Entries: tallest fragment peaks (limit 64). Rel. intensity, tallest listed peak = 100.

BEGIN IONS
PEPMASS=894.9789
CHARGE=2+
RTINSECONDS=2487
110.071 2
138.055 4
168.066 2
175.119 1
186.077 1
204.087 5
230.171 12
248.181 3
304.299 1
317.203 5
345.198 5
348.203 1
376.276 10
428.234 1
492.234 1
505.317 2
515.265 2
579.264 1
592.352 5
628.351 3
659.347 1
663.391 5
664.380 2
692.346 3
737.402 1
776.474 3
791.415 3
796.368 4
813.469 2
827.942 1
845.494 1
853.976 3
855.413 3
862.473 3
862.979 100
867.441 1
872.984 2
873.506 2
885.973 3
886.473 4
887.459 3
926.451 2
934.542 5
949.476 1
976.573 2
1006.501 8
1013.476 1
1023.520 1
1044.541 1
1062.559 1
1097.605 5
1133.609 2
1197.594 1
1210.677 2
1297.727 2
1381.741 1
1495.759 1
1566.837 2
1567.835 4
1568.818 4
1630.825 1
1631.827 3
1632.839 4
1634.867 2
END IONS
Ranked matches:
1) [TMT6plex]-DM[Oxidation]SLYASLASEK[TMT6plex] | 99%
Chemical formula: C72[13C]8H131N15[15N]2O26S
Monoisotopic mass: 1787.9381 Da
Precursor error: +2.9 ppm
Intensity explained: 70%
Cleavages seen: 11 of 11
Organism: Rattus norvegicus
Precursor neutral mass: 1787.943 Da
Residues whose order the peaks leave open: none
Fragment assignments: 376.276: y(1); 505.317: y(2); 592.352: y(3); 663.391: y(4); 776.474: y(5); 934.542: y(7); 1097.605: y(8); 1210.677: y(9); 1297.727: y(10); 345.198: b(1); 492.234: b(2); 579.264: b(3); 692.346: b(4); 855.413: b(5); 926.451: b(6); 1013.476: b(7); 1197.594: b(9); 845.494: y(6)-H2O; 428.234: b(2)-CH4SO; 515.265: b(3)-CH4SO; 628.351: b(4)-CH4SO; 791.415: b(5)-CH4SO; 1133.609: b(9)-CH4SO; 317.203: a(1); 862.979: parent-CH4SO++; 885.973: parent-H2O++; 886.473: parent-NH3++; 230.171: intact tag

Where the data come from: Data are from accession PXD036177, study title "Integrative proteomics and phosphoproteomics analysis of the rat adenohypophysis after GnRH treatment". Sample: Rattus norvegicus. Recorded for this sample: material: adenohypophysis; multiplexed conditions: negative control and GnRH (gonadorelin) treated. Protease: trypsin. Mass spectrometer: Q Exactive HF. Fragmentation method: HCD.